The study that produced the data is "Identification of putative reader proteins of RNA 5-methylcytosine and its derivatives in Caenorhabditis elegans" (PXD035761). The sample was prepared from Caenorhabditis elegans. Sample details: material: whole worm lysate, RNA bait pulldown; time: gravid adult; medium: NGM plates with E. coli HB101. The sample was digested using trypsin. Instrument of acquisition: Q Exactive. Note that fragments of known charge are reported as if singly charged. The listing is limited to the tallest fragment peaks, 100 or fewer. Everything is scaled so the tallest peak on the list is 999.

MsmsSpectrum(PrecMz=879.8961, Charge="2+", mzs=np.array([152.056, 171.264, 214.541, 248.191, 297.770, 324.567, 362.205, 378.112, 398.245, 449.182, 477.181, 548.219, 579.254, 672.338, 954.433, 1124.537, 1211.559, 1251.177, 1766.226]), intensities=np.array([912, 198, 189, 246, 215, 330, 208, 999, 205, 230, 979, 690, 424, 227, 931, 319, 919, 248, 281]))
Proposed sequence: C(pyrocam)AYVASGLFDLGC(cam)SQK
ID confidence: uncertain, 40%
Precursor neutral mass: 1757.778 Da
Fragment ions:
m/z 378.112: b(3)
m/z 477.181: b(4)
m/z 954.433: y(8)
m/z 1211.559: y(11)
m/z 548.219: b(5)
m/z 579.254: y(5)
m/z 1124.537: y(10)
m/z 449.182: a(4)
m/z 362.205: y(3)